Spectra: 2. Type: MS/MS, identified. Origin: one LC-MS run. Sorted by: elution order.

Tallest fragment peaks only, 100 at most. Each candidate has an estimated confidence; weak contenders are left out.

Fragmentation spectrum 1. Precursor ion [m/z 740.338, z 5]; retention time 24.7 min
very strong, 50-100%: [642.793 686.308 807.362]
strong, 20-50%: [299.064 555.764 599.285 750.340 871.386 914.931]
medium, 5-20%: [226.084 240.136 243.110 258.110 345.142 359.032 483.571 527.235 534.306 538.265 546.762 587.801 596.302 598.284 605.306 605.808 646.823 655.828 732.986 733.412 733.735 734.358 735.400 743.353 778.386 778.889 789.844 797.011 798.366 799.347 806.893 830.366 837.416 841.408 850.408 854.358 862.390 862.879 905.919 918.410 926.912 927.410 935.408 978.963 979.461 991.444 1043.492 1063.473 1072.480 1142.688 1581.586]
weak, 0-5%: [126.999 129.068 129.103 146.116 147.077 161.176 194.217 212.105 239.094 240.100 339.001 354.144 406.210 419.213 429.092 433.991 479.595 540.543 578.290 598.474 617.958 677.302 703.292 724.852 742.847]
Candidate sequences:
1. KTRSSSTSSSTVTSSAGSEQQNQSSSGSESTDKGSSR (strong)
Annotation: 406.210 -> y4, 534.306 -> y5 +K, 837.416 -> y8 +STD, 419.213 -> y8(2+), 527.235 -> y10(2+) +SE, 642.793 -> y13(2+) +SSG, 686.308 -> y14(2+) +S, 750.340 -> y15(2+) +Q, 807.362 -> y16(2+) +N, 871.386 -> y17(2+) +Q, 935.408 -> y18(2+) +Q, 830.366 -> y25(3+), 555.764 -> b11(2+), 605.306 -> b12(2+) +V, 655.828 -> b13(2+) +T, 778.386 -> b16(2+) +SSA, 806.893 -> b17(2+) +G, 538.265 -> b17(3+), 850.408 -> b18(2+) +S, 914.931 -> b19(2+) +E, 978.963 -> b20(2+) +Q, 677.302 -> y14-H2O(2+), 862.390 -> y17-H2O(2+), 862.879 -> y17-NH3(2+), 926.912 -> y18-NH3(2+), 546.762 -> b11-H2O(2+), 596.302 -> b12-H2O(2+), 646.823 -> b13-H2O(2+), 734.358 -> b15-NH3(2+), 798.366 -> b17-NH3(2+), 841.408 -> b18-H2O(2+), 905.919 -> b19-H2O(2+), 129.068 -> int. AG, 240.100 -> int. EQ-H2O, 243.110 -> int. QN, 258.110 -> int. EQ, 345.142 -> int. SEQ, 605.808 -> b12(2+) iso1, 778.889 -> b16(2+) iso1, 927.410 -> y18-NH3(2+) iso1, 979.461 -> b20(2+) iso1

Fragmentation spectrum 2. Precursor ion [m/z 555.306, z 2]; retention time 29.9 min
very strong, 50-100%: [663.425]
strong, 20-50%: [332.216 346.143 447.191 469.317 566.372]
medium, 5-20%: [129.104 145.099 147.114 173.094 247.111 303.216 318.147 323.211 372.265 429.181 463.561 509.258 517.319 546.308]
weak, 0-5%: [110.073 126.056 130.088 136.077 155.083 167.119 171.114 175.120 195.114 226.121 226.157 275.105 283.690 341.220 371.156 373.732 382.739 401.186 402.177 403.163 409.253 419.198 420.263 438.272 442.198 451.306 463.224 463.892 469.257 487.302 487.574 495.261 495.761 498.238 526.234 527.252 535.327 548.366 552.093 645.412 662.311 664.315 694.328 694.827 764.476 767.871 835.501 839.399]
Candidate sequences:
1. (-17.03)-QYATPPPPKK (very strong)
Annotation: 147.114 -> y1 +K, 372.265 -> y3 +PK, 469.317 -> y4 +P, 566.372 -> y5 +P, 283.690 -> y5(2+), 663.425 -> y6 +P, 332.216 -> y6(2+), 764.476 -> y7 +T, 382.739 -> y7(2+), 275.105 -> b2 +(-17.03)-QY, 346.143 -> b3 +A, 447.191 -> b4 +T, 129.104 -> y1-H2O, 130.088 -> y1-NH3, 451.306 -> y4-H2O, 373.732 -> y7-H2O(2+), 409.253 -> y8-H2O(2+), 429.181 -> b4-H2O, 526.234 -> b5-H2O, 247.111 -> a2, 318.147 -> a3, 419.198 -> a4, 546.308 -> parent-H2O(2+), 145.099 -> int. AT-CO, 155.083 -> int. AT-H2O, 167.119 -> int. PP-CO, 173.094 -> int. AT, 195.114 -> int. PP, 226.157 -> int. PK, 323.211 -> int. PPK, 420.263 -> int. PPPK, 517.319 -> int. PPPPK, 136.077 -> imm(Y)

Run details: The sample is from Homo sapiens. For these spectra the fragmentation method was HCD.